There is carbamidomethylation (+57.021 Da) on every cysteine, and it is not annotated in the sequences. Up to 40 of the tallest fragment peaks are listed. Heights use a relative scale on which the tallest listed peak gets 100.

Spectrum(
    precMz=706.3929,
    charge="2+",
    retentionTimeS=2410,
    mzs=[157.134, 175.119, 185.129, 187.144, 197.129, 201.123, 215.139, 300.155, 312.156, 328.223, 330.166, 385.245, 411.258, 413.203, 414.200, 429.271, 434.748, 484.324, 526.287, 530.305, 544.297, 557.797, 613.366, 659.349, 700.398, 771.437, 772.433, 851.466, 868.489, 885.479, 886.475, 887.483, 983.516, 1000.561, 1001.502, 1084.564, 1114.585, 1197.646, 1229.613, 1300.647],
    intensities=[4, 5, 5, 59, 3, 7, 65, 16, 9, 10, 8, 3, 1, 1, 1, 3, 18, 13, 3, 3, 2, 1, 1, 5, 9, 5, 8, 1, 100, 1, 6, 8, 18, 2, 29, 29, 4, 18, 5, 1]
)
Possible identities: {"TIITDPASEPIVR": 0.99}
Mods: none
Precursor error: -0.4 ppm
Explained intensity: 77%
Bonds covered: 9 of 12
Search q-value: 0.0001
Species: Synechocystis sp.
Measured neutral mass: 1410.771 Da
Order taken from the database: T1-I2, P10-V12
Matched peaks: y8 868.489, b2 215.139, a2 187.144, y10 1084.564, y11 1197.646, y9 983.516, y8(2+) 434.748, y4 484.324, b3 328.223, int(ITD-18) 312.156, y6 700.398, int(ITD) 330.166, y1 175.119, y7 771.437, b2-18 197.129, b5-18 526.287, b4 429.271, b5 544.297, y5 613.366, b4-18 411.258, y8-17 851.466

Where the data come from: Sample: Synechocystis sp. PCC 6803 substr. GT-I. Conditions of this sample: strain: PCC 6803 substrain GT-I; material: cells; medium: BG-11; setting: turbidostat photobioreactor, artificial day-night light regime, 7% CO2. The proteins underwent trypsin digestion. Precursors were fragmented using HCD; instrument: Q Exactive HF.